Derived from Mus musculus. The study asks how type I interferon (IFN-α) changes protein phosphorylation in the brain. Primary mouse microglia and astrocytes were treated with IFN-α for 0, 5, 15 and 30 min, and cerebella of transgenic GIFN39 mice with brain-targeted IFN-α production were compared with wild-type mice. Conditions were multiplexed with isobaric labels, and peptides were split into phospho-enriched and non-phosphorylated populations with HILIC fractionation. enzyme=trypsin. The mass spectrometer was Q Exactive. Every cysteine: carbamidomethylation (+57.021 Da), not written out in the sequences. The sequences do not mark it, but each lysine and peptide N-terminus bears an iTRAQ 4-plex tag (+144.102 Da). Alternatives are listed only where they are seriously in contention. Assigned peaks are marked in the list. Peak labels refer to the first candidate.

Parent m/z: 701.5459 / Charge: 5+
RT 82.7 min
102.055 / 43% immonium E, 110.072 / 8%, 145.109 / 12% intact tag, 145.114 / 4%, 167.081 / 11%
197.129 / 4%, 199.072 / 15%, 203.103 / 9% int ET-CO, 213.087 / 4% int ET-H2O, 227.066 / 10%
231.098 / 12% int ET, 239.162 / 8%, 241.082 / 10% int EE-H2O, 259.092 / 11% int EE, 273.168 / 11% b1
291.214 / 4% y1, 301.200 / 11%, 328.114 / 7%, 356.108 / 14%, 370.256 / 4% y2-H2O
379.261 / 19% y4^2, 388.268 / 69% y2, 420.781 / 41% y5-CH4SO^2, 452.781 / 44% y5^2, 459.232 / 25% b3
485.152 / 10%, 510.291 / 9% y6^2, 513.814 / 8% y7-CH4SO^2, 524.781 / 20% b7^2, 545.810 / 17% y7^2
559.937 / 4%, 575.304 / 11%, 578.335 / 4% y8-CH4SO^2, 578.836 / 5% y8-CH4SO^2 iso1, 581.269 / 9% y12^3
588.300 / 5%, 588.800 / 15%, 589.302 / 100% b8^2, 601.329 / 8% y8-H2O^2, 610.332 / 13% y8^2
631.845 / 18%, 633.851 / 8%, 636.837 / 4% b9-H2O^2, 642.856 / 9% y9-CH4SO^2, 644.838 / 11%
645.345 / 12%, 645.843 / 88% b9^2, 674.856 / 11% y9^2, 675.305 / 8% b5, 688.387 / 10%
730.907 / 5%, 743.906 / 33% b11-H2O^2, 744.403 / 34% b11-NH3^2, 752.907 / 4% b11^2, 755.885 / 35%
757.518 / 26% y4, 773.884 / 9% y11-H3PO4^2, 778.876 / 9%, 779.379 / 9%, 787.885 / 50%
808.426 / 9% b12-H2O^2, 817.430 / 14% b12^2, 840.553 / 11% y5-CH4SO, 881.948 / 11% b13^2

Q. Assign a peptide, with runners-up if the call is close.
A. QADSETKEIITEEPS(ph)EEEADM(ox)PKPK
Estimated probability: 0.95

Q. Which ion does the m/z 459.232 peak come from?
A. m/z: 459.232 | Ion: b3 | Description: the first 3 residues (QAD), charge 1+